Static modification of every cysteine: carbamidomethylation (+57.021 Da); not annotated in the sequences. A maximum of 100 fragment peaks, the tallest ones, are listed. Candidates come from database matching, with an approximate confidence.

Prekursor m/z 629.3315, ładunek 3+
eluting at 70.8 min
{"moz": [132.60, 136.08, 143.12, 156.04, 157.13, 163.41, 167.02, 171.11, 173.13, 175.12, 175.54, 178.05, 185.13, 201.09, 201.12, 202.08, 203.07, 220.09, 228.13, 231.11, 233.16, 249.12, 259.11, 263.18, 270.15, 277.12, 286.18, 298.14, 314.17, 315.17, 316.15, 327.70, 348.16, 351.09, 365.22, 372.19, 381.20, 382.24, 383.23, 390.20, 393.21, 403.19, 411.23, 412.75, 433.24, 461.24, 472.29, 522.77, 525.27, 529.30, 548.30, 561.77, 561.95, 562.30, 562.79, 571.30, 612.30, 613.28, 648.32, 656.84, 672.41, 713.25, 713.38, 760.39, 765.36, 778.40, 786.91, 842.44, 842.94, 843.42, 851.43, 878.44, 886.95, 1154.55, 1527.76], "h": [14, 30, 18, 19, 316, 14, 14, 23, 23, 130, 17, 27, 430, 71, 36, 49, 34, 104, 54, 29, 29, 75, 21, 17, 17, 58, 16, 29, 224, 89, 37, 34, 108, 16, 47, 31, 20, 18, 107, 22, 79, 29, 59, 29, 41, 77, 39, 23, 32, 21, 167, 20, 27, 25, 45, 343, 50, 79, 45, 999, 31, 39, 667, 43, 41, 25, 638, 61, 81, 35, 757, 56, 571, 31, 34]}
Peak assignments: y1 at 175.12; y4 at 548.30; y6 at 760.39; y9²⁺ at 522.77; y10²⁺ at 571.30; y12²⁺ at 656.84; y13²⁺ at 713.38; y14²⁺ at 786.91; y15²⁺ at 851.43; y16²⁺ at 886.95; b2 at 185.13; b3 at 314.17; b4 at 461.24; b8 at 842.44; y10-H2O²⁺ at 562.30; y10-NH3²⁺ at 562.79; y12-NH3²⁺ at 648.32; y14-NH3²⁺ at 778.40; y16-NH3²⁺ at 878.44; a2 at 157.13; a3 at 286.18; a4 at 433.24; internal-LG-CO at 143.12; internal-LG at 171.11; internal-AE at 201.09; internal-EF-CO at 249.12; internal-EF-H2O at 259.11; internal-EF at 277.12; internal-AEF at 348.16; internal-EFL-H2O at 372.19; internal-EFL at 390.20
Ranking:
1. IAEFLGNPGARPDVHHR 99%
Modified residues: none | Theoretical neutral mass: 1884.9707 Da | Explained intensity: 78% | Species: Saccharomyces cerevisiae | Residues whose order the peaks leave open: G6-N7, G9-R11, P12-D13, V14-H16

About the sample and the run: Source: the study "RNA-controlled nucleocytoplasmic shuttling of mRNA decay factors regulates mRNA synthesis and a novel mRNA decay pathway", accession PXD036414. Sampled organism(s): Saccharomyces cerevisiae. Sample conditions: treatment: anti-FLAG pull-down (bait Xrn1-FLAG); extract: SDS-PAGE in-gel tryptic digest. The protease used was trypsin. Acquisition details: instrument Q Exactive, fragmentation HCD.